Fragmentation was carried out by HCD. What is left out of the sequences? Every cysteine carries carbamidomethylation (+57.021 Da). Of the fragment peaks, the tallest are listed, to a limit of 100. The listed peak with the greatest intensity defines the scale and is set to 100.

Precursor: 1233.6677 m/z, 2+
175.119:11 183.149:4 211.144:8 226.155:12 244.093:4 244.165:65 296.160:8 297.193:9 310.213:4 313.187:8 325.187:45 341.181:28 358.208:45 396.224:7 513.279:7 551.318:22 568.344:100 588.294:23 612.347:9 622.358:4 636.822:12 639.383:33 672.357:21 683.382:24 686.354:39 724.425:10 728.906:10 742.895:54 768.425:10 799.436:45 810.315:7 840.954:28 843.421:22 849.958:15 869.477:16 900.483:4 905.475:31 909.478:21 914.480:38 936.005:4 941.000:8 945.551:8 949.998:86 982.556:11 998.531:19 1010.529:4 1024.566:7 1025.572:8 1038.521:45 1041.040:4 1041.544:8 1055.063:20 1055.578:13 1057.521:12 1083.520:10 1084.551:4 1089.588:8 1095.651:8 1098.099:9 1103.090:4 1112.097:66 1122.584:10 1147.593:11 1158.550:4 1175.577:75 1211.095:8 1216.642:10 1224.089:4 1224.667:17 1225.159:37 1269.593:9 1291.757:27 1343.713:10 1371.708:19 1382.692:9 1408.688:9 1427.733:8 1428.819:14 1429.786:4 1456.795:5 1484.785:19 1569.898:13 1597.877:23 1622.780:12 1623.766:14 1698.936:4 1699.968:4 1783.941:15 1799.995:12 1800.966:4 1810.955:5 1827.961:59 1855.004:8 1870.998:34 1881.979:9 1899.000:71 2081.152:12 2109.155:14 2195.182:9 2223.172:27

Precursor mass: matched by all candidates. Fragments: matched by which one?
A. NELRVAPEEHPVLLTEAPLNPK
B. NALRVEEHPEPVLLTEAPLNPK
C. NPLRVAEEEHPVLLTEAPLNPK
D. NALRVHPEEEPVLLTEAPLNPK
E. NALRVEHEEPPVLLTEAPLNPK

Candidate A.

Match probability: 0.99
What each peak is: y5 at 568.344, b17++ at 949.998, b10 at 1175.577, b17 at 1899.000, b20++ at 1112.097, y2 at 244.165, b16 at 1827.961, b13++ at 742.895, PLN internal at 325.187, y3 at 358.208, b14++ at 799.436, b9 at 1038.521, b12++ at 686.354, b16++ at 914.480, prec-NH3++ at 1225.159, a17 at 1870.998, y6 at 639.383, b16-H2O++ at 905.475, b15-H2O++ at 840.954, y3-NH3 at 341.181, y12 at 1291.757, b20 at 2223.172, b6 at 683.382, b14 at 1597.877, y5-NH3 at 551.318, b8 at 909.478, b19++ at 1055.063, b12 at 1371.708, b13 at 1484.785, b18++ at 998.531, prec-H2O++ at 1224.667, y8 at 869.477, y16 at 1783.941, b15++ at 849.958, b19 at 2109.155, y13 at 1428.819, y19++ at 1055.578, b11++ at 636.822, y2-H2O at 226.155, y9 at 982.556, y7 at 768.425, a12 at 1343.713, b17-NH3 at 1881.979, b5 at 612.347, a20 at 2195.182, y17 at 1855.004, b17-H2O++ at 941.000, PL internal at 211.144, y10 at 1095.651, APLN internal at 396.224, b4 at 513.279, a13 at 1456.795, b16-NH3 at 1810.955, b10-NH3 at 1158.550, y6-NH3 at 622.358, PL-CO internal at 183.149, PVL internal at 310.213, b2 at 244.093, b20-H2O++ at 1103.090, a9 at 1010.529, b15 at 1698.936